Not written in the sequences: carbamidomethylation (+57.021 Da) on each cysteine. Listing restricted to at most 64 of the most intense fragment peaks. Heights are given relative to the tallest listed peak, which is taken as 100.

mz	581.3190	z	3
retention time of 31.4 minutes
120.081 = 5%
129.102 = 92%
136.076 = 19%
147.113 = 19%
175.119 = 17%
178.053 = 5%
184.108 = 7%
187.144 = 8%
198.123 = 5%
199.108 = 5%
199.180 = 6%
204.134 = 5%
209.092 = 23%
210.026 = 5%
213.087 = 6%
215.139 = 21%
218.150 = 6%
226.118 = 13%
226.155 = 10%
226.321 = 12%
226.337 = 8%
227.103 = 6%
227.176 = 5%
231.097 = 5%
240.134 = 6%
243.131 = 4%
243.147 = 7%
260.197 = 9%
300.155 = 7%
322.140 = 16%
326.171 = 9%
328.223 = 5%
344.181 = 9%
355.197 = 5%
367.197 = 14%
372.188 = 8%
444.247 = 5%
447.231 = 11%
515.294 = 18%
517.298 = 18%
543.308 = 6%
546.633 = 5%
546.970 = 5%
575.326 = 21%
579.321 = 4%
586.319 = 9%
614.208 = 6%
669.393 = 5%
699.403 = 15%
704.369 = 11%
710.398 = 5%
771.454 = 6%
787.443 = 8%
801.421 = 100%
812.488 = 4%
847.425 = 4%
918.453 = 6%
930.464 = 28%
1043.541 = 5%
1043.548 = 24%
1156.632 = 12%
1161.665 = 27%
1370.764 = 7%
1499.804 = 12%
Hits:
1. NKETLIIEPEKNASR: 99%
Modified residues: none
Error: -1.1 ppm
Explained intensity: 42%
Bonds covered: 11 of 14
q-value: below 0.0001
Protein: Protein phosphatase 1 regulatory subunit 12A (Ppp1r12a, Q10728)
Location: 319-333
Protein's organism: Rattus norvegicus
Ions assigned: y1+ 175.119, b2-NH3+ 226.118, b2+ 243.147, int ETL-H2O 326.171, int TLI 328.223, int ETL 344.181, int PEK 355.197, b3+ 372.188, y4+ 447.231, y14+++ 543.308, y5+ 575.326, b5+ 586.319, b6+ 699.403, y6+ 704.369, y7+ 801.421, b7+ 812.488, y8+ 930.464, y9+ 1043.548, y10+ 1156.632, y12+ 1370.764, y13+ 1499.804

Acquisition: Taxon: Rattus norvegicus. Sample conditions: strain: Brown Norway; material: visual cortex. enzyme=trypsin. Data acquired on Orbitrap Exploris 480.